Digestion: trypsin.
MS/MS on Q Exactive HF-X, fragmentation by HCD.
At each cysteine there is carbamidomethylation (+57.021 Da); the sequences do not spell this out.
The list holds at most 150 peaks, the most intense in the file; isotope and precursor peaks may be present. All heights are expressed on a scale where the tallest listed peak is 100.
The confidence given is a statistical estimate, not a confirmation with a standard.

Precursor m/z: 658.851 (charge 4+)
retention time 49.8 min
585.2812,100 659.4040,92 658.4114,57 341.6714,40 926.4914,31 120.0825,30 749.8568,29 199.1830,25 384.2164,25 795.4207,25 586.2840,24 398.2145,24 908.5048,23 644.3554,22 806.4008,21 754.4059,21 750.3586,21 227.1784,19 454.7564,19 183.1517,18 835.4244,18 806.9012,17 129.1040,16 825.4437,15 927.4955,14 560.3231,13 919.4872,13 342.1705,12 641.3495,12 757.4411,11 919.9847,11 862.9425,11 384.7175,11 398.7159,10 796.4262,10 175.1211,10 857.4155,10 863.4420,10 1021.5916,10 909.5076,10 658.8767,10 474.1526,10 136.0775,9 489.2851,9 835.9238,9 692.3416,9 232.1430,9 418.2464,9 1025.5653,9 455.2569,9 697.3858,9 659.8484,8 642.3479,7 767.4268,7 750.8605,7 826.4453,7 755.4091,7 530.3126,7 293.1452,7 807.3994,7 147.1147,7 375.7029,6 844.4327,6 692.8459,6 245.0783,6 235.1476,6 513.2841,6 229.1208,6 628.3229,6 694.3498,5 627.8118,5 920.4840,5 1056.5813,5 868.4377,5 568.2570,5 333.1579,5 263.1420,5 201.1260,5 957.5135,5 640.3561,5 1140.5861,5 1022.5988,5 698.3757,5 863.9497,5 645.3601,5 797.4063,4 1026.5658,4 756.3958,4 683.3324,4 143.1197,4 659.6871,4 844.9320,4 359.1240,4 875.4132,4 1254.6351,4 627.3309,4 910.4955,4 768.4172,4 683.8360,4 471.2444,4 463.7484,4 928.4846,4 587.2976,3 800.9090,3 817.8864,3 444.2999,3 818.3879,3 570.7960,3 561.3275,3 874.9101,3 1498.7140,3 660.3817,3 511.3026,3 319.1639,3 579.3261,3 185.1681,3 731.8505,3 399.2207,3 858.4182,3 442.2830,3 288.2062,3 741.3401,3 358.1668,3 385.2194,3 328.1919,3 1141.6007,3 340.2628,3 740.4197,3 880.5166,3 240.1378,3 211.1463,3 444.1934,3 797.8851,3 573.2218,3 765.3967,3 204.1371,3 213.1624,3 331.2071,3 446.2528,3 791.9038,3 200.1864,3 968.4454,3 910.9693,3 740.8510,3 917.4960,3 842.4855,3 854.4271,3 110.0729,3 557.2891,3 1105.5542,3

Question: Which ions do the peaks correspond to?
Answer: y1+ at 175.12, y2+ at 232.14, y4+ at 418.25, y5+ at 489.29, y6+ at 560.32, y7+ at 697.39, y8+ at 754.41, y9+ at 825.44, y10+ at 926.49, y10++ at 463.75, y11+ at 1025.57, y11++ at 513.28, y12+ at 1140.59, y12++ at 570.80, y13+ at 1254.64, y14++ at 692.34, y15+ at 1498.71, y15++ at 749.86, y16++ at 806.40, y17++ at 862.94, y18++ at 919.49, b6+ at 585.28, b6++ at 293.15, b7++ at 341.67, b8+ at 795.42, b8++ at 398.21, b9+ at 908.50, b9++ at 454.76, b10+ at 1021.59, b10++ at 511.30, y14-H2O++ at 683.33, y15-H2O++ at 740.85, y15-NH3++ at 741.34, y16-NH3++ at 797.89, y17-NH3++ at 854.43, y18-NH3++ at 910.97, b6-NH3+ at 568.26, b7-NH3++ at 333.16, a6+ at 557.29, a8+ at 767.43, a9+ at 880.52, int(PI-CO) at 183.15, int(IL-CO) at 199.18, int(VT) at 201.13, int(PI) at 211.15, int(IL) at 227.18, int(ID) at 229.12, int(DE) at 245.08, int(ILL) at 340.26, int(IDE) at 358.17, int(DEN) at 359.12, int(DEND) at 474.15, imm H at 110.07, int(IL-CO) isotope at 200.19, b7++ isotope at 342.17, b8++ isotope at 398.72, b8++ 2nd isotope at 399.22, b9++ isotope at 455.26, y6+ isotope at 561.33, b6+ isotope at 586.28, y14-H2O++ isotope at 683.84, y14++ isotope at 692.85, y15++ isotope at 750.36, y15++ 2nd isotope at 750.86, y8+ isotope at 755.41, b8+ isotope at 796.43, y16++ isotope at 806.90, y16++ 2nd isotope at 807.40, y9+ isotope at 826.45, y17++ isotope at 863.44, y17++ 2nd isotope at 863.95, b9+ isotope at 909.51, y18++ isotope at 919.98, y18++ 2nd isotope at 920.48, y10+ isotope at 927.50, b10+ isotope at 1022.60, y11+ isotope at 1026.57

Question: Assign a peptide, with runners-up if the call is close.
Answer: ARGDANPILLIDENDVTAGHAASVGR
Certainty: probable, 95%

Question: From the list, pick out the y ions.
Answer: y1, y2, y4, y5, y6, y7, y8, y9, y10, y11, y12, y13, y14, y15, y16, y17 and y18.

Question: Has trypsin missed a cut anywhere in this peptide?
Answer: 1 missed: after R2.

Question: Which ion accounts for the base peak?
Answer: What appears at m/z 585.2812 is b6+, namely the first 6 residues (ARGDAN), charge 1+.

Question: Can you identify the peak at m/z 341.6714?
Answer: What appears at m/z 341.6714 is b7++, namely the first 7 residues (ARGDANP), charge 2+.